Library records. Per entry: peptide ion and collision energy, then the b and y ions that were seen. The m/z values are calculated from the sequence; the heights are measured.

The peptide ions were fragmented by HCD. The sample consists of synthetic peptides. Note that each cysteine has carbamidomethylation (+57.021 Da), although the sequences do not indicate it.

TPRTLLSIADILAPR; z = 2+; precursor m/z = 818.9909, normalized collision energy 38
175.119:13 <y1>
199.108:2 <b2>
272.172:21 <y2>
343.209:9 <y3>
355.209:7 <b3>
385.232:1 <b7²⁺>
456.293:6 <y4>
534.806:12 <b10²⁺>
569.377:100 <y5>
591.348:1 <b11²⁺>
682.425:3 <b6>
684.404:6 <y6>
719.941:11 <y13²⁺>
755.441:11 <y7>
768.467:18 <y14²⁺>
769.457:6 <b7>
868.525:9 <y8>
882.541:3 <b8>
953.578:3 <b9>
955.557:29 <y9>
1068.605:73 <b10>
1181.725:20 <y11>
1282.773:23 <y12>
1294.773:6 <b12>
1365.810:6 <b13>

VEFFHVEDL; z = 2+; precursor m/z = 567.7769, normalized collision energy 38
132.102:39 <y1>
229.118:100 <b2>
247.129:28 <y2>
376.187:11 <b3>
612.299:47 <y5>
660.314:58 <b5>
759.367:15 <y6>
759.382:15 <b6>
888.425:5 <b7>
906.436:15 <y7>
1003.452:5 <b8>
1035.478:9 <y8>

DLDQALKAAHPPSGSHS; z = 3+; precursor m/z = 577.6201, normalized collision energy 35
106.050:15 <y1>
229.118:35 <b2>
243.109:15 <y2>
286.127:14 <y6²⁺>
330.141:3 <y3>
334.654:100 <y7²⁺>
344.145:14 <b3>
387.162:3 <y4>
392.714:1 <b7²⁺>
403.183:5 <y8²⁺>
438.702:1 <y9²⁺>
463.751:1 <b9²⁺>
474.194:8 <y5>
532.280:7 <b10²⁺>
538.268:12 <y11²⁺>
543.241:14 <b5>
571.247:38 <y6>
580.807:1 <b11²⁺>
594.810:10 <y12²⁺>
629.333:1 <b12²⁺>
630.328:13 <y13²⁺>
656.325:5 <b6>
668.300:68 <y7>
694.357:5 <y14²⁺>
701.360:2 <b14²⁺>
744.876:6 <b15²⁺>
751.871:13 <y15²⁺>
805.359:4 <y8>
855.457:4 <b8>
876.396:3 <y9>
926.494:10 <b9>
947.433:5 <y10>
1063.553:11 <b10>
1075.528:3 <y11>

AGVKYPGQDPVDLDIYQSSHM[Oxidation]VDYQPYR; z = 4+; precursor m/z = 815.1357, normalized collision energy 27
129.066:6 <b2>
175.119:12 <y1>
228.134:10 <b3>
337.187:3 <b7²⁺>
356.229:18 <b4>
401.216:10 <b8²⁺>
435.235:30 <y3>
458.730:34 <b9²⁺>
507.256:33 <b10²⁺>
519.293:61 <b5>
556.790:10 <b11²⁺>
563.294:10 <y4>
612.777:4 <y9²⁺>
614.304:11 <b12²⁺>
616.345:5 <b6>
656.293:6 <y10²⁺>
670.846:4 <b13²⁺>
673.367:16 <b7>
699.809:13 <y11²⁺>
726.357:29 <y5>
728.359:13 <b14²⁺>
763.838:15 <y12²⁺>
781.363:49 <y19³⁺>
801.425:36 <b8>
806.386:7 <b22³⁺>
841.384:14 <y6>
845.370:53 <y13²⁺>
901.912:27 <y14²⁺>
913.750:5 <y23³⁺>
916.452:100 <b9>
940.452:8 <y7>
959.425:55 <y15²⁺>
1015.967:31 <y16²⁺>
1073.481:74 <y17²⁺>
1087.488:10 <y8>
1123.015:16 <y18²⁺>
1171.542:30 <y19²⁺>
1229.055:8 <y20²⁺>
1398.611:6 <y11>